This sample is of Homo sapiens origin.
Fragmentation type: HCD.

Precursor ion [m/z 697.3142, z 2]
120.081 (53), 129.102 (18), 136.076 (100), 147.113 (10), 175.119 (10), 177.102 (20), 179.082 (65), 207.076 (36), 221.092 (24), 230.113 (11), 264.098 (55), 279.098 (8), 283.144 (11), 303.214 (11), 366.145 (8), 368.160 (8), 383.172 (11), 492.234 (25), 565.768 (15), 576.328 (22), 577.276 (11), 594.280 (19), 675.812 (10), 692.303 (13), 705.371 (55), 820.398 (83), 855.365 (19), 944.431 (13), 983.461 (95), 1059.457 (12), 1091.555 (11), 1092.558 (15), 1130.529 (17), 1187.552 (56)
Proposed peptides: {"(+43.01)-YGFYDEC(+57.02)LRK": "99%"}
Modified residues: carbamylation on the N-terminus and carbamidomethylation on C7; Elemental formula: C62H88N16O19S; Calculated monoisotopic mass: 1392.6132 Da; Mass error: +0.4 ppm; Neutral mass: 1392.614 Da; Stretches of unproven order: C7-L8
Explained peaks:
  120.081 imm. F
  129.102 y1-18
  136.076 imm. Y
  147.113 y1
  179.082 a1
  207.076 b1
  264.098 b2
  279.098 int. YD
  303.214 y2
  368.160 int. GFY
  383.172 a3
  492.234 y7^2+
  565.768 y8^2+
  576.328 y4
  594.280 y9^2+
  705.371 y5
  820.398 y6
  983.461 y7
  1130.529 y8
  1187.552 y9